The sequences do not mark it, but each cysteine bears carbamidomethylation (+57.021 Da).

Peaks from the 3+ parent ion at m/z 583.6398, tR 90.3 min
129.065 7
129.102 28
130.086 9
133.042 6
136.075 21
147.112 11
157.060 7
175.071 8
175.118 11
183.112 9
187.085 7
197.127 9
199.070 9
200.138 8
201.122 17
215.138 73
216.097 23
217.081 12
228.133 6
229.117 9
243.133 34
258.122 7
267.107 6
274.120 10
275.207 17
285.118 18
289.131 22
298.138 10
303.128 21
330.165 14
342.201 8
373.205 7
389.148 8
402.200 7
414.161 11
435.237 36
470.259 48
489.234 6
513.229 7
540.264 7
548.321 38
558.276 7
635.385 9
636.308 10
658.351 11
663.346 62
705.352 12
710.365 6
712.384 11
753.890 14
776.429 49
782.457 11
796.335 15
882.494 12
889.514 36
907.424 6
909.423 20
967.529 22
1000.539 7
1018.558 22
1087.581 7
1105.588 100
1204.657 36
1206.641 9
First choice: LESSQVSELIDLCKK
Posterior probability: 0.99
Could also be: none
PTMs: only the fixed ones | Elemental formula: C74H129N19O27S | Theoretical neutral mass: 1747.9026 Da | Precursor error: -2.9 ppm | Share of listed intensity explained: 71% | Cleavages seen: 12 of 14 | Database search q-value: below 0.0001 | Taxon: Mytilus edulis | Precursor neutral mass: 1747.898 Da
What each peak is: 129.102: y1-H2O, 130.086: y1-NH3, 133.042: C(cam) immonium, 147.112: y1, 157.060: internal SS-H2O, 175.071: internal SS, 199.070: internal ES-H2O, 200.138: internal QV-CO, 201.122: internal ID-CO, 215.138: a2, 216.097: internal SQ, 217.081: internal ES, 228.133: internal QV, 229.117: internal ID, 243.133: b2, 274.120: internal LC, 275.207: y2, 285.118: internal SSQ-H2O, 289.131: internal CK, 303.128: internal SSQ, 330.165: b3, 342.201: internal LID, 389.148: internal DLC, 402.200: internal SSQV, 435.237: y3, 548.321: y4, 658.351: y11-NH3++, 663.346: y5, 753.890: y13++, 776.429: y6, 889.514: y7, 1000.539: y8-H2O, 1018.558: y8, 1087.581: y9-H2O, 1105.588: y9, 1204.657: y10

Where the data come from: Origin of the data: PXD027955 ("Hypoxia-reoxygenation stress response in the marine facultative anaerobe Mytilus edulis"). Material from Mytilus edulis was analysed. The study tests how isolated mitochondria of the blue mussel respond to acute hypoxia-reoxygenation stress (10 min anoxia then 15 min reoxygenation) compared with normoxic controls. Enriched mitochondrial phosphoproteins were analysed by label-free LC-MS/MS in five biological replicates per condition. Sample details: material: digestive gland mitochondria; extract: phosphoprotein enrichment; treatment: hypoxia-reoxygenation (10 min anoxia, 15 min reoxygenation). Proteolysis was carried out with trypsin. Instrument used: Q Exactive.